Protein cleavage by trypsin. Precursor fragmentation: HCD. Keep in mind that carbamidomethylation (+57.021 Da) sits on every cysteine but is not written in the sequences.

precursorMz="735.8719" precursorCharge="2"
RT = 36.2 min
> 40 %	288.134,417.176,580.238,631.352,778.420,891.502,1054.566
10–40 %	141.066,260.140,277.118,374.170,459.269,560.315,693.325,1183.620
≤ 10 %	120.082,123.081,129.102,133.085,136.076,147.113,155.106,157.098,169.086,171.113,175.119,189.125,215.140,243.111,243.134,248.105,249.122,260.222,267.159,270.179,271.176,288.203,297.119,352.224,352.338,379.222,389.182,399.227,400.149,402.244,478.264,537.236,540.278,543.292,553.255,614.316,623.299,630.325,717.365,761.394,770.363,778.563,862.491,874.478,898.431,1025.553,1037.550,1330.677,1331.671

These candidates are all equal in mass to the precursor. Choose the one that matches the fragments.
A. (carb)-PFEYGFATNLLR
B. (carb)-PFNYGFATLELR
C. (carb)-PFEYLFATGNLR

Candidate C. The counts of b and y ions that match are 10 for A, 6 for B and 16 for C.

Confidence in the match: confident, 99%
Identified fragments:
ion	m/z
immonium F	120.082
immonium Y	136.076
b1	141.066
y1	175.119
FE-CO internal	249.122
a2	260.140
y2-NH3	271.176
FE internal	277.118
b2	288.134
y2	288.203
a3	389.182
y3	402.244
b3	417.176
y4	459.269
y5-NH3	543.292
y5	560.315
b4	580.238
y6	631.352
b5	693.325
y7-NH3	761.394
y7	778.420
y8-NH3	874.478
y8	891.502
y9-NH3	1037.550
y9	1054.566
y10	1183.620
y11	1330.677